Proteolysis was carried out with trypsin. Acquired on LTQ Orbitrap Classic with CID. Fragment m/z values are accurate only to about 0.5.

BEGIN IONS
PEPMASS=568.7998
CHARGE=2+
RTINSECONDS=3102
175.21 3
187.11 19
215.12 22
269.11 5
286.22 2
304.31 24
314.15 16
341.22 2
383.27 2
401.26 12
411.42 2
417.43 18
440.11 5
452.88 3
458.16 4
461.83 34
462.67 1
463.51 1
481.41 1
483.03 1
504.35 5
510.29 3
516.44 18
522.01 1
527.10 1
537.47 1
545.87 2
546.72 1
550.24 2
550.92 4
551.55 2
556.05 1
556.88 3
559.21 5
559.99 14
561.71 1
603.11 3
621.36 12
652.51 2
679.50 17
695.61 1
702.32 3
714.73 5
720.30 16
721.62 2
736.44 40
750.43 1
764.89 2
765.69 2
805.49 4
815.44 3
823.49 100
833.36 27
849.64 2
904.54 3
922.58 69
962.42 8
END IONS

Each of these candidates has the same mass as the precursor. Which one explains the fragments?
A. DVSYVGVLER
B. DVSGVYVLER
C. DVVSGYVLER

C
Count of matched b and y ions: 11 for A, 13 for B and 17 for C.

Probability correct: 99%
Peak labels:
m/z 175.21: y1
m/z 187.11: a2
m/z 215.12: b2
m/z 304.31: y2
m/z 314.15: b3
m/z 401.26: b4
m/z 417.43: y3
m/z 440.11: b5-H2O
m/z 452.88: y8-H2O++
m/z 458.16: b5
m/z 461.83: y8++
m/z 516.44: y4
m/z 559.99: parent-H2O++
m/z 621.36: b6
m/z 679.50: y5
m/z 702.32: b7-H2O
m/z 720.30: b7
m/z 736.44: y6
m/z 815.44: b8-H2O
m/z 823.49: y7
m/z 833.36: b8
m/z 904.54: y8-H2O
m/z 922.58: y8
m/z 962.42: b9